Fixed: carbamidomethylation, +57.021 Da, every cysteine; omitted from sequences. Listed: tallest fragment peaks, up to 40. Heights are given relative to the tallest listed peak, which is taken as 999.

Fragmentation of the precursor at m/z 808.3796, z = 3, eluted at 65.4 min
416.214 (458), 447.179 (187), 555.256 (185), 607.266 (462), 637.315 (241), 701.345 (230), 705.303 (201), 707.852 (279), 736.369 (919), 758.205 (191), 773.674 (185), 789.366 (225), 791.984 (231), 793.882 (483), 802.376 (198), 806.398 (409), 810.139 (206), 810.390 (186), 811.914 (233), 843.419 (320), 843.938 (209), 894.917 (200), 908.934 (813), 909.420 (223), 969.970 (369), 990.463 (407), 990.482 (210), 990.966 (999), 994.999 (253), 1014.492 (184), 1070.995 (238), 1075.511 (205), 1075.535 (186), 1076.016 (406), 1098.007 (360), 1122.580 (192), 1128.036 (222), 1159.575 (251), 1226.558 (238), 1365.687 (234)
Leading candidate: GSEGLYMVN[Deamidated]GPPHFTESTVFPR
P(correct): 40%
Neutral mass: 2422.117 Da
Peak labels:
607.27: b6
707.85: y12^2+
736.37: y13^2+
789.37: y21^3+
793.88: y14^2+
802.38: p-18^3+
843.42: y15^2+
908.93: y16^2+
990.46: y17^2+
1075.51: y19^2+
1076.02: y19^2+ M+1

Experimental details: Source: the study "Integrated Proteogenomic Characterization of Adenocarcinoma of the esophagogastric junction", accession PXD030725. In terms of species, the sample is from Homo sapiens. The sample: material: esophagogastric junction tissue. Proteolysis was carried out with trypsin. Spectrometer: autoflex.